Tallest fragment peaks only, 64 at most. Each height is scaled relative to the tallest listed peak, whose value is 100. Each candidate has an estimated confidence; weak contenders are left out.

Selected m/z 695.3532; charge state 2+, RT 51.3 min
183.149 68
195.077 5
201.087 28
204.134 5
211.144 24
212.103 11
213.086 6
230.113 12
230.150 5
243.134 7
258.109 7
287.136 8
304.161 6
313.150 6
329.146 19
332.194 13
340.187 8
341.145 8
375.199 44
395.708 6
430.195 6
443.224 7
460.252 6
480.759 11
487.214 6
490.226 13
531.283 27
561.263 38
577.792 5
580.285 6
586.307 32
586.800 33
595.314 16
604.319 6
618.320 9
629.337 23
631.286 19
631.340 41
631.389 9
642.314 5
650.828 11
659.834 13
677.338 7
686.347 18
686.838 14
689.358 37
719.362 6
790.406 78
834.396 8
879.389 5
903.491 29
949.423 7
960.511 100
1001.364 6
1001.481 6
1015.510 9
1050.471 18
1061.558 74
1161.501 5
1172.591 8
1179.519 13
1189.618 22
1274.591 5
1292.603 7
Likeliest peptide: AEQTGLTKADAER - 99%
PTMs: none; Precursor error: +1.6 ppm; Explained intensity: 66%; Backbone bonds with an ion: 11 of 12; Neutral mass: 1388.692 Da; Specificity: one end was not made by the enzyme
Peaks accounted for:
201.087	b2
212.103	internal-QT-H2O
230.113	internal-QT
230.150	internal-TK
258.109	internal-EQ
287.136	y2-NH3
304.161	y2
329.146	b3
375.199	y3
395.708	y7²⁺
430.195	b4
480.759	y9²⁺
487.214	b5
490.226	y4
531.283	y10²⁺
561.263	y5
586.307	y11-H2O²⁺
586.800	y11-NH3²⁺
595.314	y11²⁺
650.828	y12-H2O²⁺
659.834	y12²⁺
686.347	precursor-H2O²⁺
686.838	precursor-NH3²⁺
689.358	y6
790.406	y7
903.491	y8
960.511	y9
1015.510	b10
1061.558	y10
1172.591	y11-NH3
1189.618	y11

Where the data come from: The sample was prepared from Chlorobaculum tepidum TLS. The sample: material: whole cell lysate; time: 40 hours post incubation. The proteins underwent trypsin digestion. Frag. method: HCD.